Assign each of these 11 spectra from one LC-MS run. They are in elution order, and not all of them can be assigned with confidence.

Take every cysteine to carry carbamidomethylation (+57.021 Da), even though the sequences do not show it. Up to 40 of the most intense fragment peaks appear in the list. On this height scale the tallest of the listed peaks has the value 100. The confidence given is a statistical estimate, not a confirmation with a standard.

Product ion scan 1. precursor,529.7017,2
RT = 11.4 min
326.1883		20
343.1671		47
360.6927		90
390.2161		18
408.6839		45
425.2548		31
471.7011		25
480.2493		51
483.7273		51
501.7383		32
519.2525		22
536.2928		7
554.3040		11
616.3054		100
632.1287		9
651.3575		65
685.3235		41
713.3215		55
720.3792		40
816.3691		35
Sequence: SGMS(ph)PEQSR, high, 99%
Precursor mass error: -1.1 ppm
Share of listed intensity explained: 39%
Annotation:
326.1883		20 ?
343.1671		47 y6-H3PO4++
360.6927		90 ?
390.2161		18 y3
408.6839		45 y7-H3PO4++
425.2548		31 ?
471.7011		25 ?
480.2493		51 ?
483.7273		51 ?
501.7383		32 ?
519.2525		22 y4
536.2928		7 ?
554.3040		11 ?
616.3054		100 y5
632.1287		9 ?
651.3575		65 ?
685.3235		41 y6-H3PO4
713.3215		55 ?
720.3792		40 ?
816.3691		35 y7-H3PO4

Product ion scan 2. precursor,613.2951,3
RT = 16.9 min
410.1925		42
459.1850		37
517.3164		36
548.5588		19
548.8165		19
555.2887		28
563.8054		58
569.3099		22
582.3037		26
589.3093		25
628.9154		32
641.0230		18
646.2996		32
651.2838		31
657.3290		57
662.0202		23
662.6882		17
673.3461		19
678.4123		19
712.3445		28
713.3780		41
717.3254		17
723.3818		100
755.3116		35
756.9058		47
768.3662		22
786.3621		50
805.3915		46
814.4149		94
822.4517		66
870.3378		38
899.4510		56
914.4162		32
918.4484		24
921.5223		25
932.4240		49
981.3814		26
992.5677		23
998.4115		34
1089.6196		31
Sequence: KSDNHS(ph)PAVVTTTVSSK, low, 60%; alternatively KS(ph)DNHSPAVVTTTVSSK, very low, 30%
Same sequence; the site is what is uncertain.
Annotation (first sequence):
410.1925		42 b8-H3PO4++
459.1850		37 b8++
517.3164		36 ?
548.5588		19 ?
548.8165		19 ?
555.2887		28 ?
563.8054		58 ?
569.3099		22 ?
582.3037		26 ?
589.3093		25 ?
628.9154		32 ?
641.0230		18 ?
646.2996		32 ?
651.2838		31 b6-H3PO4
657.3290		57 ?
662.0202		23 ?
662.6882		17 ?
673.3461		19 ?
678.4123		19 ?
712.3445		28 ?
713.3780		41 ?
717.3254		17 ?
723.3818		100 y7
755.3116		35 ?
756.9058		47 ?
768.3662		22 ?
786.3621		50 ?
805.3915		46 ?
814.4149		94 ?
822.4517		66 y8
870.3378		38 ?
899.4510		56 ?
914.4162		32 ?
918.4484		24 b9-H3PO4
921.5223		25 y9
932.4240		49 ?
981.3814		26 ?
992.5677		23 y10
998.4115		34 b9-H2O
1089.6196		31 y11

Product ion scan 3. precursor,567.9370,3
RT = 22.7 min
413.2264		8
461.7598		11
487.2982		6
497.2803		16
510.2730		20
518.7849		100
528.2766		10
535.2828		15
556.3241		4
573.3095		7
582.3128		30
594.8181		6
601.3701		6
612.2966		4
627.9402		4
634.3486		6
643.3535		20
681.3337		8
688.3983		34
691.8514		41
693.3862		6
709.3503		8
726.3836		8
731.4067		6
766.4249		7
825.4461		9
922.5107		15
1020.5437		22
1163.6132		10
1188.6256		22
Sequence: KNS(ph)EPGSPHSLEALR, medium, 80%; alternatively KNSEPGS(ph)PHSLEALR, very low, 10%
Same sequence; the site is what is uncertain.
Annotation (first sequence):
413.2264		8 y7++
461.7598		11 y8++
487.2982		6 ?
497.2803		16 ?
510.2730		20 ?
518.7849		100 ?
528.2766		10 ?
535.2828		15 parent-H3PO4+++
556.3241		4 ?
573.3095		7 y11-H2O++
582.3128		30 y11++
594.8181		6 ?
601.3701		6 y5
612.2966		4 ?
627.9402		4 ?
634.3486		6 ?
643.3535		20 ?
681.3337		8 y13-H3PO4++
688.3983		34 y6
691.8514		41 ?
693.3862		6 ?
709.3503		8 ?
726.3836		8 ?
731.4067		6 ?
766.4249		7 ?
825.4461		9 y7
922.5107		15 y8
1020.5437		22 ?
1163.6132		10 y11
1188.6256		22 ?

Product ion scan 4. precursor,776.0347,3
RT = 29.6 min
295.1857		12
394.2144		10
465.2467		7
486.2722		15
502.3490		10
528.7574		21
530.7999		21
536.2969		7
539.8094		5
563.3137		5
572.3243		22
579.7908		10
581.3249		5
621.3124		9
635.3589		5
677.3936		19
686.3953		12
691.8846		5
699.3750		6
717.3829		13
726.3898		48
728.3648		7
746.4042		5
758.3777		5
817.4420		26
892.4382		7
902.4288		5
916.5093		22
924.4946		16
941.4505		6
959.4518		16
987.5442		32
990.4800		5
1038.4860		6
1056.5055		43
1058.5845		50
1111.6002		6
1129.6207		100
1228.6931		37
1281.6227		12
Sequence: FTPVASKFS(ph)PGAPGGSGSQPNQK, medium, 75%; alternatively FTPVAS(ph)KFSPGAPGGSGSQPNQK, very low, 10%; alternatively other, very low, 15%
Same sequence; the site is what is uncertain.
Annotation (first sequence):
295.1857		12 ?
394.2144		10 ?
465.2467		7 ?
486.2722		15 y4
502.3490		10 ?
528.7574		21 y11++
530.7999		21 ?
536.2969		7 ?
539.8094		5 ?
563.3137		5 ?
572.3243		22 ?
579.7908		10 ?
581.3249		5 ?
621.3124		9 ?
635.3589		5 ?
677.3936		19 ?
686.3953		12 ?
691.8846		5 ?
699.3750		6 ?
717.3829		13 ?
726.3898		48 ?
728.3648		7 ?
746.4042		5 ?
758.3777		5 y7
817.4420		26 ?
892.4382		7 y19-H3PO4++
902.4288		5 y9
916.5093		22 ?
924.4946		16 ?
941.4505		6 y10-H2O
959.4518		16 y10
987.5442		32 ?
990.4800		5 ?
1038.4860		6 y11-H2O
1056.5055		43 y11
1058.5845		50 ?
1111.6002		6 ?
1129.6207		100 ?
1228.6931		37 ?
1281.6227		12 y14

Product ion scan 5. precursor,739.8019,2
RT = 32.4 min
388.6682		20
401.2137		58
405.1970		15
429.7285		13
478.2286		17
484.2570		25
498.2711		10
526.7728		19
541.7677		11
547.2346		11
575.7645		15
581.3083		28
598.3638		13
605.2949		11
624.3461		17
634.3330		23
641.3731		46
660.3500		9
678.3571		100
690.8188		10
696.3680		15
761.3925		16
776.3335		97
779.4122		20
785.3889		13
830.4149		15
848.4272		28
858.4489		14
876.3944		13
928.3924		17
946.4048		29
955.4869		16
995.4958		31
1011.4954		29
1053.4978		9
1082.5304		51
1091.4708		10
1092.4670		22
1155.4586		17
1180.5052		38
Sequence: VTSFS(ph)TPPT(ph)PER, fairly high, 85%; alternatively VTSFST(ph)PPT(ph)PER, very low, 5%; alternatively VTS(ph)FSTPPT(ph)PER, very low, 5%
Same sequence; the site is what is uncertain.
Precursor mass error: +0.1 ppm
Share of listed intensity explained: 46%
Annotation (first sequence):
388.6682		20 y6++
401.2137		58 y3
405.1970		15 ?
429.7285		13 ?
478.2286		17 ?
484.2570		25 y4-H3PO4
498.2711		10 ?
526.7728		19 ?
541.7677		11 ?
547.2346		11 y9-H3PO4++
575.7645		15 ?
581.3083		28 y5-H3PO4
598.3638		13 ?
605.2949		11 b6-H3PO4
624.3461		17 ?
634.3330		23 ?
641.3731		46 ?
660.3500		9 ?
678.3571		100 y6-H3PO4
690.8188		10 parent-H3PO4++
696.3680		15 ?
761.3925		16 ?
776.3335		97 y6
779.4122		20 y7-H3PO4
785.3889		13 ?
830.4149		15 ?
848.4272		28 ?
858.4489		14 ?
876.3944		13 ?
928.3924		17 ?
946.4048		29 y8-H3PO4
955.4869		16 ?
995.4958		31 ?
1011.4954		29 ?
1053.4978		9 ?
1082.5304		51 ?
1091.4708		10 ?
1092.4670		22 ?
1155.4586		17 ?
1180.5052		38 y10-H3PO4

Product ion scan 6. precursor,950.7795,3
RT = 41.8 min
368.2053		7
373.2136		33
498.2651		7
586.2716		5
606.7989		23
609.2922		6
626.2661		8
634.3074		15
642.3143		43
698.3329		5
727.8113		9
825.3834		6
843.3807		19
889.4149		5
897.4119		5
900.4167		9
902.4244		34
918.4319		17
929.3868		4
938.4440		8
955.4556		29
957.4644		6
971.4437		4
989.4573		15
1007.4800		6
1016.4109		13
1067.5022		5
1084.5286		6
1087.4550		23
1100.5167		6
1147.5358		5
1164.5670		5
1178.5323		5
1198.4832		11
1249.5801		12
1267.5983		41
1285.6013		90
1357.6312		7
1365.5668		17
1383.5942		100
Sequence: ISEEQQQLQQALAPAQASSNSST(ph)PTR, low, 45%; alternatively ISEEQQQLQQALAPAQASSNSS(ph)TPTR, very low, 20%; alternatively ISEEQQQLQQALAPAQASSNS(ph)STPTR, very low, 20%; alternatively ISEEQQQLQQALAPAQASS(ph)NSSTPTR, very low, 5%
Same sequence; the site is what is uncertain.
Annotation (first sequence):
368.2053		7 ?
373.2136		33 y3
498.2651		7 int(QQQL)
586.2716		5 ?
606.7989		23 ?
609.2922		6 ?
626.2661		8 ?
634.3074		15 ?
642.3143		43 ?
698.3329		5 ?
727.8113		9 y14++
825.3834		6 b7-H2O
843.3807		19 b7
889.4149		5 ?
897.4119		5 ?
900.4167		9 ?
902.4244		34 ?
918.4319		17 y9-H3PO4
929.3868		4 y8
938.4440		8 b8-H2O
955.4556		29 ?
957.4644		6 ?
971.4437		4 ?
989.4573		15 y10-H3PO4
1007.4800		6 ?
1016.4109		13 y9
1067.5022		5 b9-NH3
1084.5286		6 b9
1087.4550		23 y10
1100.5167		6 ?
1147.5358		5 ?
1164.5670		5 ?
1178.5323		5 ?
1198.4832		11 y11-NH3
1249.5801		12 ?
1267.5983		41 ?
1285.6013		90 y13-H3PO4
1357.6312		7 ?
1365.5668		17 y13-H2O
1383.5942		100 y13

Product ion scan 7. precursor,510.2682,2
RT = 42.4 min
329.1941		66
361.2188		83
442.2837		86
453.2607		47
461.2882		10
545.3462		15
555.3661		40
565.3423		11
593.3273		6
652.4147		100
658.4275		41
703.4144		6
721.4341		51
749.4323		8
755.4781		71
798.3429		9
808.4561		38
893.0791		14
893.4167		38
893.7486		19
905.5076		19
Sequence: SLS(ph)PILPGR, high, 98%
Precursor mass error: +0.6 ppm
Share of listed intensity explained: 56%
Annotation:
329.1941		66 y3
361.2188		83 y7-H3PO4++
442.2837		86 y4
453.2607		47 ?
461.2882		10 parent-H3PO4++
545.3462		15 ?
555.3661		40 y5
565.3423		11 ?
593.3273		6 ?
652.4147		100 y6
658.4275		41 ?
703.4144		6 ?
721.4341		51 y7-H3PO4
749.4323		8 ?
755.4781		71 ?
798.3429		9 ?
808.4561		38 ?
893.0791		14 ?
893.4167		38 ?
893.7486		19 ?
905.5076		19 ?

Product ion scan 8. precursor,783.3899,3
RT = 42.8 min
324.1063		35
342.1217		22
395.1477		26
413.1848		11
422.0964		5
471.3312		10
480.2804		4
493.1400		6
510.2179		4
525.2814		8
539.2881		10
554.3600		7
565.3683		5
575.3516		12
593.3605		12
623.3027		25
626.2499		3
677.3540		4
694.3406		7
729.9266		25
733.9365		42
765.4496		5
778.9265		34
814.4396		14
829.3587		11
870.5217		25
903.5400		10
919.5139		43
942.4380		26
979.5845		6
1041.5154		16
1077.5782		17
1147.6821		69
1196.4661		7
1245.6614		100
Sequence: (ac)-S(ph)ETAPLAPTIPAPAEKT(ph)PVKK, fairly high, 85%; alternatively (ac)-SET(ph)APLAPTIPAPAEKT(ph)PVKK, very low, 5%
Same sequence; the site is what is uncertain.
Precursor mass error: +0.1 ppm
Share of listed intensity explained: 59%
Annotation (first sequence):
324.1063		35 ?
342.1217		22 ?
395.1477		26 ?
413.1848		11 ?
422.0964		5 b3-H2O
471.3312		10 y4
480.2804		4 int(PLAPT)
493.1400		6 b4-H2O
510.2179		4 b5-H3PO4
525.2814		8 ?
539.2881		10 y9++
554.3600		7 y5-H3PO4
565.3683		5 ?
575.3516		12 ?
593.3605		12 ?
623.3027		25 b6-H3PO4
626.2499		3 ?
677.3540		4 ?
694.3406		7 b7-H3PO4
729.9266		25 ?
733.9365		42 ?
765.4496		5 y15-H3PO4++
778.9265		34 y14++
814.4396		14 y15++
829.3587		11 ?
870.5217		25 y17-H3PO4++
903.5400		10 ?
919.5139		43 y17++
942.4380		26 ?
979.5845		6 y9-H3PO4
1041.5154		16 ?
1077.5782		17 y9
1147.6821		69 y11-H3PO4
1196.4661		7 ?
1245.6614		100 y11

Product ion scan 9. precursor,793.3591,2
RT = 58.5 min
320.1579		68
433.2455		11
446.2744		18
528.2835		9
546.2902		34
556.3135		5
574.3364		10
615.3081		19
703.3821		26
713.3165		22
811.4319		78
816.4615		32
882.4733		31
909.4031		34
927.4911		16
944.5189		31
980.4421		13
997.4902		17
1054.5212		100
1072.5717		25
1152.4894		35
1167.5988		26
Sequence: TNS(ph)MQQLEQWIK, low, 60%; alternatively T(ph)NSMQQLEQWIK, very low, 35%
Same sequence; the site is what is uncertain.
Annotation (first sequence):
320.1579		68 ?
433.2455		11 ?
446.2744		18 y3
528.2835		9 y8-NH3++
546.2902		34 ?
556.3135		5 ?
574.3364		10 y4
615.3081		19 ?
703.3821		26 y5
713.3165		22 ?
811.4319		78 ?
816.4615		32 y6
882.4733		31 ?
909.4031		34 ?
927.4911		16 y7-NH3
944.5189		31 y7
980.4421		13 ?
997.4902		17 ?
1054.5212		100 ?
1072.5717		25 y8
1152.4894		35 ?
1167.5988		26 ?

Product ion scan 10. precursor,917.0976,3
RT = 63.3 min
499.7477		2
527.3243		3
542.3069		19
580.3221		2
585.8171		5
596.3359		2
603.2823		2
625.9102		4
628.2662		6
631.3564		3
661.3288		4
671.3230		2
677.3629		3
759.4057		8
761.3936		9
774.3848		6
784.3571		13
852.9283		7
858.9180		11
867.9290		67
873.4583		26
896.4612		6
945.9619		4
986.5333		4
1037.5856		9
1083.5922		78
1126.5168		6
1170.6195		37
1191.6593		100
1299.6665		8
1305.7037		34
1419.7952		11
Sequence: ALS(ph)YAS(ph)LDKEDLLSPINQNTLQR, low, 45%; alternatively ALSY(ph)AS(ph)LDKEDLLSPINQNTLQR, very low, 20%; alternatively ALS(ph)Y(ph)ASLDKEDLLSPINQNTLQR, very low, 20%
Same sequence; the site is what is uncertain.
Annotation (first sequence):
499.7477		2 ?
527.3243		3 ?
542.3069		19 y9++
580.3221		2 ?
585.8171		5 y10++
596.3359		2 ?
603.2823		2 ?
625.9102		4 ?
628.2662		6 b11-H3PO4++
631.3564		3 y5
661.3288		4 ?
671.3230		2 ?
677.3629		3 ?
759.4057		8 y6
761.3936		9 ?
774.3848		6 ?
784.3571		13 ?
852.9283		7 ?
858.9180		11 ?
867.9290		67 ?
873.4583		26 y7
896.4612		6 ?
945.9619		4 ?
986.5333		4 y8
1037.5856		9 ?
1083.5922		78 y9
1126.5168		6 ?
1170.6195		37 y10
1191.6593		100 ?
1299.6665		8 ?
1305.7037		34 ?
1419.7952		11 ?

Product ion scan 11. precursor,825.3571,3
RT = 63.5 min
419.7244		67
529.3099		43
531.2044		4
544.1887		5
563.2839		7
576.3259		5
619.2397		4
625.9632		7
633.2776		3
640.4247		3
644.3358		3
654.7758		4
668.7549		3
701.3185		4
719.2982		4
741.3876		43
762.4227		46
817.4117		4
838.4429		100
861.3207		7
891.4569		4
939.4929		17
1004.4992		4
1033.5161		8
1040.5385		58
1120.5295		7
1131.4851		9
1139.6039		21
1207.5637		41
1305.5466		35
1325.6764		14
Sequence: S(ph)FSTGS(ph)DLGHWVTTPPDIPGSR, very low, 25%; alternatively S(ph)FS(ph)TGSDLGHWVTTPPDIPGSR, very low, 20%; alternatively SFS(ph)TGS(ph)DLGHWVTTPPDIPGSR, very low, 15%; alternatively S(ph)FST(ph)GSDLGHWVTTPPDIPGSR, very low, 10%; alternatively other, very low, 30%
Same sequence; the site is what is uncertain.
Annotation (first sequence):
419.7244		67 y8++
529.3099		43 y5
531.2044		4 ?
544.1887		5 ?
563.2839		7 ?
576.3259		5 ?
619.2397		4 b11-H3PO4++
625.9632		7 ?
633.2776		3 ?
640.4247		3 ?
644.3358		3 y6
654.7758		4 ?
668.7549		3 ?
701.3185		4 ?
719.2982		4 b13-H3PO4++
741.3876		43 y7
762.4227		46 ?
817.4117		4 ?
838.4429		100 y8
861.3207		7 ?
891.4569		4 ?
939.4929		17 y9
1004.4992		4 ?
1033.5161		8 ?
1040.5385		58 y10
1120.5295		7 ?
1131.4851		9 ?
1139.6039		21 y11
1207.5637		41 ?
1305.5466		35 ?
1325.6764		14 y12

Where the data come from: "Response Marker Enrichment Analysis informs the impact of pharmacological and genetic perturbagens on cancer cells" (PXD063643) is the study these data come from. The sample was sourced from Homo sapiens. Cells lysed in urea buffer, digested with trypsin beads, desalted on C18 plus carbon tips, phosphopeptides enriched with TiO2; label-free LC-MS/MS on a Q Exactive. Recorded for this sample: strain: P31/FUJ; material: acute myeloid leukaemia cell line cells; health: acute myeloid leukaemia; extract: phosphopeptide enrichment (TiO2). Digested with trypsin. Acquisition instrument: Q Exactive.